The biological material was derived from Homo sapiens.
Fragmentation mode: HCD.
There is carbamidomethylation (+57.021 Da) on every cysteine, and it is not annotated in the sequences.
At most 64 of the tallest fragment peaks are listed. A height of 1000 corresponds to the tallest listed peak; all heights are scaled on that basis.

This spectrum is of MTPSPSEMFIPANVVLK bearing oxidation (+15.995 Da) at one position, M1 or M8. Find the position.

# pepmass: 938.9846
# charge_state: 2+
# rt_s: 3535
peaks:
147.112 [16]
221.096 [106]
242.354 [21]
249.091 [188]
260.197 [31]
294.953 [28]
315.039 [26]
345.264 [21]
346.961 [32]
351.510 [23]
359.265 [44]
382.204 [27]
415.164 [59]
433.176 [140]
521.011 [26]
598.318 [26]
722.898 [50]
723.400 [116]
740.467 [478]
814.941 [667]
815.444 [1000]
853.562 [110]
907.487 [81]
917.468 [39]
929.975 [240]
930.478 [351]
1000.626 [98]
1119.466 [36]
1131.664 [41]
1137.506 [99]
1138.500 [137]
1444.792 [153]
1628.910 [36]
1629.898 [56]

Assigned site M1: M(ox)TPSPSEMFIPANVVLK. b2 at 249.091, y15++ at 814.941 and y13 at 1444.792 will fit M1 but will not fit M8.

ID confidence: 99%
What each peak is: 815.444 y15++ isotope | 814.941 y15++ | 740.467 y7 | 930.478 prec-NH3++ | 929.975 prec-H2O++ | 249.091 b2 | 1444.792 y13 | 433.176 b4 | 1138.500 b10 isotope | 853.562 y8 | 221.096 a2 | 1137.506 b10 | 1000.626 y9 | 415.164 b4-H2O | 722.898 y13++ | 359.265 y3 | 1131.664 y10 | 260.197 y2 | 147.112 y1